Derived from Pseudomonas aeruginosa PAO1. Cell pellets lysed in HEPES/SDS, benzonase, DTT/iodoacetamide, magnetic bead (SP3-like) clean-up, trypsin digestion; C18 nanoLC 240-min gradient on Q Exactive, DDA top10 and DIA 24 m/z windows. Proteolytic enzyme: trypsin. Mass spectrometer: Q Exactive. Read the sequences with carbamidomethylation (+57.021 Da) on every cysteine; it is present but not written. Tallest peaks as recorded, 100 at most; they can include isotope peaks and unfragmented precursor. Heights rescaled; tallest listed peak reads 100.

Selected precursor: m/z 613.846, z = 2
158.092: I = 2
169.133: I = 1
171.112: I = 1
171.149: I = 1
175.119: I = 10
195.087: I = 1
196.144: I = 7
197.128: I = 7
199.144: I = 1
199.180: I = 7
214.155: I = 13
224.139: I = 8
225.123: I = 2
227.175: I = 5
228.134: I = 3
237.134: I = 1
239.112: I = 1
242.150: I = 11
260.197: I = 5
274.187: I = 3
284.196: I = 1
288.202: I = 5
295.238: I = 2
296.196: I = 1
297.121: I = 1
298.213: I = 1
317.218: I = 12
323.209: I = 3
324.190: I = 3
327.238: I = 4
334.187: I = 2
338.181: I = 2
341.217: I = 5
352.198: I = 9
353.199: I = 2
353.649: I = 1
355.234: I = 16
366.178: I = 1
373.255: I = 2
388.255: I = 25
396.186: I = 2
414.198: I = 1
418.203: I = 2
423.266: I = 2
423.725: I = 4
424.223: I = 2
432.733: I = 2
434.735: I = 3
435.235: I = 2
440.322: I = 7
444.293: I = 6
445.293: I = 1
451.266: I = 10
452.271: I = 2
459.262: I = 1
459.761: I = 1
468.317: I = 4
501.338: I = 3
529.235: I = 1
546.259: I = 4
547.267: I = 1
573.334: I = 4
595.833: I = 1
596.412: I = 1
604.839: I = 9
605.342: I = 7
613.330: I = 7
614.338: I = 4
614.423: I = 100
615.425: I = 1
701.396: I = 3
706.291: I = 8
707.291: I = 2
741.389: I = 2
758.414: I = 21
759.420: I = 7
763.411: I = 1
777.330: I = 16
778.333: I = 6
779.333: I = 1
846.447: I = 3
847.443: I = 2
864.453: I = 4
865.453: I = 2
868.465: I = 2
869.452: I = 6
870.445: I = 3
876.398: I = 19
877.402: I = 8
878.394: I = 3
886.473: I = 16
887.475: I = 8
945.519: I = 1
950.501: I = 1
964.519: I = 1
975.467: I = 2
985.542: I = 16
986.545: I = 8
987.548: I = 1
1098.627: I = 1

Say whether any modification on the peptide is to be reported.
No, none.

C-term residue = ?
Arginine (R).

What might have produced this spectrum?
QLVQGQEAVVR
Assignment confidence: almost certain, 99%

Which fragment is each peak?
y7 = 758.414, y9 = 985.542, y8 = 886.473, a2 = 214.155, b2 = 242.150, b4-H2O = 451.266, y1 = 175.119, prec-H2O²⁺ = 604.839, b2-H2O = 224.139, y8 isotope = 887.475, y9 isotope = 986.545, y7 isotope = 759.420, prec-H2O²⁺ isotope = 605.342, y4 = 444.293, y8-NH3 = 869.452, b3 = 341.217, y5 = 573.334, b3-NH3 = 324.190, y2 = 274.187, y6 = 701.396, y8-H2O²⁺ = 434.735, b3-H2O = 323.209, int. VQ = 228.134, b4-H2O isotope = 452.271, y8-H2O = 868.465, b2-NH3 = 225.123, y1-NH3 = 158.092, y3 = 373.255, y8-H2O²⁺ isotope = 435.235, y7-NH3 = 741.389, y10 = 1098.627, int. AV = 171.112, int. VV-CO = 171.149, y9 2nd isotope = 987.548, int. VV = 199.144, y4 isotope = 445.293
Likely co-fragmented peptide: ITHVPTNTVVACQNER, 3+, precursor 613.64. Ions: b3 = 352.198, y3 = 418.203, y4 = 546.259, y5 = 706.291, b7 = 763.411, y6 = 777.330, b8 = 864.453, y7 = 876.398, y8 = 975.467